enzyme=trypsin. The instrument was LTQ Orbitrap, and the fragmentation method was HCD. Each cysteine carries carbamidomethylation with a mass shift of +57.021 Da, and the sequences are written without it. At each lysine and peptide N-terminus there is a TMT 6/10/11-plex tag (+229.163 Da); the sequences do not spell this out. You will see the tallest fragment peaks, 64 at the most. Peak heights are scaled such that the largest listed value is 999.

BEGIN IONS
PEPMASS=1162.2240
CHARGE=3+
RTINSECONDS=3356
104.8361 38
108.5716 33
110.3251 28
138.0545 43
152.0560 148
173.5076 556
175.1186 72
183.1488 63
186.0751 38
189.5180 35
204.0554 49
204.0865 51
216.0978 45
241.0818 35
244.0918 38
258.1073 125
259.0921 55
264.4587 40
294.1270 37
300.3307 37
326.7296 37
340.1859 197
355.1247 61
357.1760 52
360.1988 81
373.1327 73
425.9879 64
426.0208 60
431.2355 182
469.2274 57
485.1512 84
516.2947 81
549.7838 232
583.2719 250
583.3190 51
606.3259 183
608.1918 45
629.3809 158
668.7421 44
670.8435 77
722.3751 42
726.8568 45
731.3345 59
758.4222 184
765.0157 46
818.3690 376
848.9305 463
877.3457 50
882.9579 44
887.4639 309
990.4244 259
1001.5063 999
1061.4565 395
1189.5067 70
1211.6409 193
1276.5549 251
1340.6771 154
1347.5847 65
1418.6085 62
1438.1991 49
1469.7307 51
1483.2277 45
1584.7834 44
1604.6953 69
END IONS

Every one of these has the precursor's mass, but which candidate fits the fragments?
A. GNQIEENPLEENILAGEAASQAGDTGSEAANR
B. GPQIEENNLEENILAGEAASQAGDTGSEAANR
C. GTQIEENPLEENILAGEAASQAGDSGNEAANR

Answer: C

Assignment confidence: confident, 99%
Matched peaks: y1 = 175.1186 | y3 = 360.1988 | y4 = 431.2355 | y7 = 731.3345 | y8 = 818.3690 | y10 = 990.4244 | y11 = 1061.4565 | y12 = 1189.5067 | y13 = 1276.5549 | y14 = 1347.5847 | y15 = 1418.6085 | y17 = 1604.6953 | b3 = 516.2947 | b4 = 629.3809 | b5 = 758.4222 | b6 = 887.4639 | b7 = 1001.5063 | b9 = 1211.6409 | b10 = 1340.6771 | b11 = 1469.7307 | int SQ = 216.0978 | int EE-H2O = 241.0818 | int EN = 244.0918 | int AGE = 258.1073 | int EE = 259.0921 | int PLE = 340.1859 | int EEN-H2O = 355.1247 | int ENI = 357.1760 | int EEN = 373.1327 | int PLEE = 469.2274 | int PLEEN = 583.2719